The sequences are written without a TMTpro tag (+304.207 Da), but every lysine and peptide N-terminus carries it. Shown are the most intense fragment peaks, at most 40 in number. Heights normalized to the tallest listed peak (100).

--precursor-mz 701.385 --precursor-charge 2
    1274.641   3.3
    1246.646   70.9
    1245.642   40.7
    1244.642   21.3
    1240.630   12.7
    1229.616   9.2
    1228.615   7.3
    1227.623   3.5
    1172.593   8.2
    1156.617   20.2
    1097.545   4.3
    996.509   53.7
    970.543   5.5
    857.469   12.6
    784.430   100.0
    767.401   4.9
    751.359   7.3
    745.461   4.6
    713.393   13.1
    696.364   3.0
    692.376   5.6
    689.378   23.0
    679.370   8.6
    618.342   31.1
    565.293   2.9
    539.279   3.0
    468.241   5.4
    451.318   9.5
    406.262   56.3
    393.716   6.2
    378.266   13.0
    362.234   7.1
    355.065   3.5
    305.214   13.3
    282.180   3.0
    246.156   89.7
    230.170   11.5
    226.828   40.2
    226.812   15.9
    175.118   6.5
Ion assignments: 175.118 -> y1; 246.156 -> y2; 713.393 -> y7; 784.430 -> y8; 996.509 -> y10; 406.262 -> b1; 618.342 -> b3; 689.378 -> b4; 857.469 -> b6; 970.543 -> b7; 1156.617 -> b9; 696.364 -> y7-NH3; 767.401 -> y8-NH3; 378.266 -> a1; 692.376 -> prec-H2O++; 282.180 -> internal-PAL; 468.241 -> internal-PALAD; 539.279 -> internal-PALADA; 305.214 -> whole tag
Peptide: TPDAPALADAR
Match probability: 99%
Modifications: only the fixed ones
Molecular formula: C54[13C]7H101N15[15N]2O20
Share of listed intensity explained: 61%
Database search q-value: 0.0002

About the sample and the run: Protease: trypsin. Mass spectrometer: Orbitrap Fusion Lumos.